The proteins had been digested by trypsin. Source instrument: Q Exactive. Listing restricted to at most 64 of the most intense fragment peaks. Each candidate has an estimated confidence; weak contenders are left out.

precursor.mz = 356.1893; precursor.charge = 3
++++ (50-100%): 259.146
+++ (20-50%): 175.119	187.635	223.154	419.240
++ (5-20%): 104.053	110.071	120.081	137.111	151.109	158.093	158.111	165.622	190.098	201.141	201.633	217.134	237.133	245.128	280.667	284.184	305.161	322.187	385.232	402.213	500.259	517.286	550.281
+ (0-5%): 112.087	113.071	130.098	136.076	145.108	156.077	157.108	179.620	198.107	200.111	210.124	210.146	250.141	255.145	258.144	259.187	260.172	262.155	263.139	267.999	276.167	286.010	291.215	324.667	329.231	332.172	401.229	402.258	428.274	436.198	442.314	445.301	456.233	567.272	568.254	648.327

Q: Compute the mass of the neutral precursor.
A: Result 1065.546 Da; calc: (m/z − 1.00728) × 3.

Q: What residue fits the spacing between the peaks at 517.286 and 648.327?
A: Gap 131.041: methionine (M), residue mass 131.040.

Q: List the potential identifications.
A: [iTRAQ4plex]-RTDMPFR - near certain

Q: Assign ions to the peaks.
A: y1 +R = 175.119, y2 +F = 322.187, y3 +P = 419.240, y3++ = 210.124, y4 +M = 550.281, b1++ +[iTRAQ4plex]-R = 151.109, b2 +T = 402.258, b2++ = 201.633, b3 +D = 517.286, b3++ = 259.146, b4 +M = 648.327, b4++ = 324.667, y1-H2O = 157.108, y1-NH3 = 158.093, y2-NH3 = 305.161, y3-H2O = 401.229, y3-NH3 = 402.213, b2-NH3 = 385.232, b3-NH3 = 500.259, b3-H2O++ = 250.141, PF-CO internal = 217.134, PF internal = 245.128, immonium M = 104.053, immonium R-NH3 = 112.087, immonium F = 120.081, intact tag = 145.108

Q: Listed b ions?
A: b1, b2, b3 and b4.

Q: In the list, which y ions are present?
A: y1, y2, y3 and y4.